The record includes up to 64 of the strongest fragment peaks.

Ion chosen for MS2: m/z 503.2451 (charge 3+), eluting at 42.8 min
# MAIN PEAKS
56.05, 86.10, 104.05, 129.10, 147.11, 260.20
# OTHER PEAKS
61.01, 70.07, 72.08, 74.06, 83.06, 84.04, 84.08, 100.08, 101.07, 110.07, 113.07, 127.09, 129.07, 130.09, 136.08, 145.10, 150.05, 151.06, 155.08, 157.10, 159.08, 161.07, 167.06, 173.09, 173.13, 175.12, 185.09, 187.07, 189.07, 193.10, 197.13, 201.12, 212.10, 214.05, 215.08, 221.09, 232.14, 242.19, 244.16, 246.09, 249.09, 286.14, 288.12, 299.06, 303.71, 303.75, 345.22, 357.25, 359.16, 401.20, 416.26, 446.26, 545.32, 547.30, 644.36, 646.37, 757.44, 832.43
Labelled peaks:
147.11 → y1+ +K
74.06 → y1++
260.20 → y2+ +L
446.26 → y4+ +AD
545.32 → y5+ +V
646.37 → y6+ +T
129.07 → b2+ +AG
129.10 → y1-H2O+
130.09 → y1-NH3+
242.19 → y2-H2O+
101.07 → a2+
159.08 → int TG
161.07 → int GM-CO
173.13 → int TV-CO
187.07 → int AD
189.07 → int GM
193.10 → int GY-CO
201.12 → int TV
221.09 → int GY
246.09 → int GMG
286.14 → int VAD
72.08 → imm(V)
84.08 → imm(K-NH3)
86.10 → imm(L/I)
104.05 → imm(M)
110.07 → imm(H)
136.08 → imm(Y)
Proposed peptides:
  AGMGYTGSHTVADLK, probability 90%
Modifications: none
Calculated mass: 1506.7137 Da
Share of listed intensity explained: 62%
Bond coverage: 6 of 14
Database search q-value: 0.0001

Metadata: Sample source (organism): Fructobacillus tropaeoli. Proteins were cut into peptides with trypsin. Spectra were acquired by HCD fragmentation; the instrument was Q Exactive HF.